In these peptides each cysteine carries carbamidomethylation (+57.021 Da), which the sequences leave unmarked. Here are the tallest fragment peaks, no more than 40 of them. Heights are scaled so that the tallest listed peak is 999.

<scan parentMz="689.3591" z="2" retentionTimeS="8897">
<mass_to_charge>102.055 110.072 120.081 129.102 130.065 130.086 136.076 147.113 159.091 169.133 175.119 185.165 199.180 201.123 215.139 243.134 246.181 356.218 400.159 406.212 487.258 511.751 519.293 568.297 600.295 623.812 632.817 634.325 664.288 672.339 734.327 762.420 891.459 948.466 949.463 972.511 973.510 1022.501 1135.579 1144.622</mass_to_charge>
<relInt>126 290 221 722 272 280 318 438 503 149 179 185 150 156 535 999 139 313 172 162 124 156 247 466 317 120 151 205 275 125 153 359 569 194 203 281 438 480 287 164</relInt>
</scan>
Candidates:
1. LELMEKDLCVK: 99%
Monoisotopic mass: 1376.7044 Da; Precursor error: -0.5 ppm; Share of listed intensity explained: 62%; From protein: FACT complex subunit SSRP1 (SSRP1, Q08945); Location: 95-105; Organism: Homo sapiens; Precursor neutral mass: 1376.704 Da; Order taken from the database: none
Peak identities: 147.113 y1; 246.181 y2; 406.212 y3; 519.293 y4; 634.325 y5; 762.420 y6; 891.459 y7; 1022.501 y8; 511.751 y8++; 1135.579 y9; 568.297 y9++; 632.817 y10++; 243.134 b2; 356.218 b3; 487.258 b4; 972.511 b8; 129.102 y1-H2O; 130.086 y1-NH3; 623.812 y10-H2O++; 215.139 a2; 102.055 E immonium

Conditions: Taxonomy: Homo sapiens. Experimental condition: material: cell line; strain: PEO1. The protease here was trypsin. The fragments were produced by HCD.